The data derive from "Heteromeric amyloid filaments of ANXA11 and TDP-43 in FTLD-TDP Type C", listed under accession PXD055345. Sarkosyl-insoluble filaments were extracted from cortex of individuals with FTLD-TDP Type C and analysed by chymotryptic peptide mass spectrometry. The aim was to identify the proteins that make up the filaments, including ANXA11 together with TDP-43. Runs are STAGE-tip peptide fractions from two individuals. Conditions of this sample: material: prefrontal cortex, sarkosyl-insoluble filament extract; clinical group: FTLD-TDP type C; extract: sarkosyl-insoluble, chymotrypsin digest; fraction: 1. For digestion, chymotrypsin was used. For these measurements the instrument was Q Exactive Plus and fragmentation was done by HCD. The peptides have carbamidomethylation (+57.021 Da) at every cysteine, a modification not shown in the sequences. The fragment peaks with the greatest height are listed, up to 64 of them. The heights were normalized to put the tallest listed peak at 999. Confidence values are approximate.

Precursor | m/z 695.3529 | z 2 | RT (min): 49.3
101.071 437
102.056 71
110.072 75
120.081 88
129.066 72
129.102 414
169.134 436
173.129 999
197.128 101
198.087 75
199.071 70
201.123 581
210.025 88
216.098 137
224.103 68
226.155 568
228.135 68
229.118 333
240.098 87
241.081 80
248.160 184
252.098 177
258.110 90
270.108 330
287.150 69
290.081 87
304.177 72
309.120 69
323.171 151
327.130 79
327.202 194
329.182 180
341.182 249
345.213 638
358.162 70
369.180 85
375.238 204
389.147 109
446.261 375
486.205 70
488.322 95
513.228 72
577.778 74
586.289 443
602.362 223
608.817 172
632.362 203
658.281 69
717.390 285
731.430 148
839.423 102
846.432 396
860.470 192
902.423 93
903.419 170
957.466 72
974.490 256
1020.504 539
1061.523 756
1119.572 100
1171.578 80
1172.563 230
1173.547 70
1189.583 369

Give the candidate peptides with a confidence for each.
- TVQSQEDNLRSL | 0.99

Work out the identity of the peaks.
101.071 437 immonium Q
102.056 71 immonium E
110.072 75 none
120.081 88 none
129.066 72 none
129.102 414 none
169.134 436 none
173.129 999 a2
197.128 101 none
198.087 75 none
199.071 70 none
201.123 581 b2
210.025 88 none
216.098 137 none
224.103 68 none
226.155 568 none
228.135 68 none
229.118 333 none
240.098 87 none
241.081 80 none
248.160 184 none
252.098 177 none
258.110 90 none
270.108 330 none
287.150 69 none
290.081 87 none
304.177 72 none
309.120 69 none
323.171 151 none
327.130 79 none
327.202 194 none
329.182 180 b3
341.182 249 none
345.213 638 none
358.162 70 none
369.180 85 none
375.238 204 y3
389.147 109 none
446.261 375 none
486.205 70 none
488.322 95 y4
513.228 72 none
577.778 74 b10-NH3^2
586.289 443 b10^2
602.362 223 y5
608.817 172 none
632.362 203 none
658.281 69 none
717.390 285 y6
731.430 148 none
839.423 102 none
846.432 396 y7
860.470 192 none
902.423 93 none
903.419 170 none
957.466 72 y8-NH3
974.490 256 y8
1020.504 539 none
1061.523 756 y9
1119.572 100 none
1171.578 80 b10
1172.563 230 y10-NH3
1173.547 70 none
1189.583 369 y10

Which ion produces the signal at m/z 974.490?
The ion at m/z 974.490 is y8, corresponding to the last 8 residues (QEDNLRSL), charge 1+.

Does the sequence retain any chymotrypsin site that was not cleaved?
n = 1; after L9.